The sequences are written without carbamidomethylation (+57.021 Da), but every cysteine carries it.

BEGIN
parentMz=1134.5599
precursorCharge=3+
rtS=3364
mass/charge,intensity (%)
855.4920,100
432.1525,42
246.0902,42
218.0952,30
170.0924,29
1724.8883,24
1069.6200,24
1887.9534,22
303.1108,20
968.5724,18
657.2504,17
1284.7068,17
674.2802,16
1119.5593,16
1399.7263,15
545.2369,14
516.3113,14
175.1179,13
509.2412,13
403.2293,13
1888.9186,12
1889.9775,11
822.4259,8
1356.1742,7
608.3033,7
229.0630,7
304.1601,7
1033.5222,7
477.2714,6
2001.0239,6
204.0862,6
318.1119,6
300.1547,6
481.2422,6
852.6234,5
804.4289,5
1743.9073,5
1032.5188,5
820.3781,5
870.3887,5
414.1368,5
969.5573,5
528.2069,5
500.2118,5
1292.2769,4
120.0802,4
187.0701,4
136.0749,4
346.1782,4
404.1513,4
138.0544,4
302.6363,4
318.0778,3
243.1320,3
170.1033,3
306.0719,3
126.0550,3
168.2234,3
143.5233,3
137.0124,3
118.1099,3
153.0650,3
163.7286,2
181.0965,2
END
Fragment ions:
175.1179 y1
304.1601 y2
403.2293 y3
516.3113 y4
855.4920 y7
968.5724 y8
1069.6200 y9
1284.7068 y11
1399.7263 y12
1033.5222 y27^3
246.0902 b2
303.1108 b3
432.1525 b4
545.2369 b5
674.2802 b6
1724.8883 y16-H2O
1888.9186 y17-NH3
2001.0239 y18-H2O
229.0630 b2-NH3
528.2069 b5-NH3
657.2504 b6-NH3
218.0952 a2
187.0701 int. GE
243.1320 int. EI
300.1547 int. GEI
318.1119 int. MGE
477.2714 int. YVTL
608.3033 int. PTFYV
120.0802 Imm-F
136.0749 Imm-Y
Candidates, best first:
1) NMGEIEPTFYVTLYGTNADSQTLPLEIVER via the M+1 peak | 0.90
Modifications: none
Formula: C151H234N36O51S
Intensity explained: 70%
Bonds covered: 14 of 29
Protein: Endothelial lipase (LIPG, Q9Y5X9)
Protein's organism: Homo sapiens
Order taken from the database: N1-M2, P7-A18, S20-Q21, P24-E26

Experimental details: Origin (species): Homo sapiens. Digestion protease: trypsin. The spectra were recorded with HCD fragmentation.